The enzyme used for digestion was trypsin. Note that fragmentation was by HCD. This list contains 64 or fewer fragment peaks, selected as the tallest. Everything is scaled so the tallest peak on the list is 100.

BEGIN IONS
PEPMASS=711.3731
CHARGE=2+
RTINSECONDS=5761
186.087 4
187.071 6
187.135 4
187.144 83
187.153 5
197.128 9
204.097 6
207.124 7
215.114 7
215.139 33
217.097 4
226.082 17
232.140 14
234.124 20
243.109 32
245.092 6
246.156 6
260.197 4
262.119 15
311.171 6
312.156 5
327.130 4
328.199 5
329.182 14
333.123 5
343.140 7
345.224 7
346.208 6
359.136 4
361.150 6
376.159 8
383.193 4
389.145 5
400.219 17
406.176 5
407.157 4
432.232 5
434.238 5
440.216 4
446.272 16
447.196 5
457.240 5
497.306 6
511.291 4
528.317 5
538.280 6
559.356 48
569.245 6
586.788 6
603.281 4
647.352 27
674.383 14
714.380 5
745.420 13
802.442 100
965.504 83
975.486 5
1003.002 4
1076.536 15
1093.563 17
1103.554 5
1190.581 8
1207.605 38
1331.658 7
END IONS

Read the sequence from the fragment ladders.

Taking the precursor at m/z 711.3731 with its charge of 2+, we get a neutral mass of 1420.732 Da.

For the y series, read from the C-terminus and start from water plus a proton (19.018):
y2 232.140: +213.122 = a gap, perhaps G + R, or N + V
y3 345.224: +113.084 = L/I
y4 446.272: +101.048 = T
y5 559.356: +113.084 = L/I
y6 674.383: +115.027 = D
y7 745.420: +71.037 = A
y8 802.442: +57.022 = G
y9 965.504: +163.062 = Y
y10 1093.563: +128.059 = Q
y11 1207.605: +114.042 = N
Last y ion to MH+: 214.13 = a gap, perhaps L/I + T

b ladder (N-terminus first), start = proton (1.007):
b2 215.139: +214.132 = a gap, perhaps L/I + T
b3 329.182: +114.043 = N
b4 457.240: +128.058 = Q

These steps get as far as (214.132 Da)NQYGADLTL(213.122 Da), leaving the gaps open. Each L may be isoleucine.

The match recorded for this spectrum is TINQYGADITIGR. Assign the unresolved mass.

The gap of 214.132 is TI, calculated 214.132.
The gap of 213.122 is GR, calculated 213.123.
Its calculated mass is 1420.731 Da, and the precursor gives 1420.732.

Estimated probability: 0.99
Annotation: AD internal 187.07, a(2) 187.14, b(2)-H2O 197.13, y(2)-NH3 215.11, b(2) 215.14, y(2) 232.14, NQ internal 243.11, b(3)-H2O 311.17, b(3)-NH3 312.16, y(3)-NH3 328.20, b(3) 329.18, y(3) 345.22, YGAD internal 407.16, b(4)-NH3 440.22, y(4) 446.27, b(4) 457.24, y(10)-H2O++ 538.28, y(5) 559.36, b(5)-NH3 603.28, y(6) 674.38, y(7) 745.42, y(8) 802.44, y(9) 965.50, y(10)-NH3 1076.54, y(10) 1093.56, y(11)-NH3 1190.58, y(11) 1207.61